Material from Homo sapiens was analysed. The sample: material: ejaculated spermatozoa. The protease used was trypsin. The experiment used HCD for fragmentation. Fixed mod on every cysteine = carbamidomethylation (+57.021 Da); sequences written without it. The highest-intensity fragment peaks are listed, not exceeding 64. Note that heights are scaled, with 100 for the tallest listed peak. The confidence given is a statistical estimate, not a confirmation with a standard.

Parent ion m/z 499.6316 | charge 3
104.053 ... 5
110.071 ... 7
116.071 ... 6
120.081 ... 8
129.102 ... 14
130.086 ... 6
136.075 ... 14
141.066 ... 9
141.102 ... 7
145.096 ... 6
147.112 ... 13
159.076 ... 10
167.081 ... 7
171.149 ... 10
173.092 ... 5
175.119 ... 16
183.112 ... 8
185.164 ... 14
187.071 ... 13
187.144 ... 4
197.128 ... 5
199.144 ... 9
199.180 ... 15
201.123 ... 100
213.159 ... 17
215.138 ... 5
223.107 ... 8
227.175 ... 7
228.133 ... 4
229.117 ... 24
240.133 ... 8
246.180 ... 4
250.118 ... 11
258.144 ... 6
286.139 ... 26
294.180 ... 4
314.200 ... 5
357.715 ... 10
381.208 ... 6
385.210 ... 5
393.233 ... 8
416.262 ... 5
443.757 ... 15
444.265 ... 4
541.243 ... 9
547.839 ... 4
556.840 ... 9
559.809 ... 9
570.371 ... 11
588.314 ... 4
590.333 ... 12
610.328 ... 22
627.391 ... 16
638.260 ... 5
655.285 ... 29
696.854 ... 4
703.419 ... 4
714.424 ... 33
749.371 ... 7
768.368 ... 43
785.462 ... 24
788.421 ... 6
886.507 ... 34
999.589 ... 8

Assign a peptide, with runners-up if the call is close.
ADVVLLTASGPAVKR
Estimated probability: 0.99

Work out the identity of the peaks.
159.076 a2 | 175.119 y1 | 187.071 b2 | 258.144 a3 | 286.139 b3 | 314.200 y6++ | 357.715 y7++ | 385.210 b4 | 393.233 y8++ | 443.757 y9++ | 547.839 y11-H2O++ | 556.840 y11++ | 570.371 y5 | 627.391 y6 | 714.424 y7 | 785.462 y8 | 886.507 y9 | 999.589 y10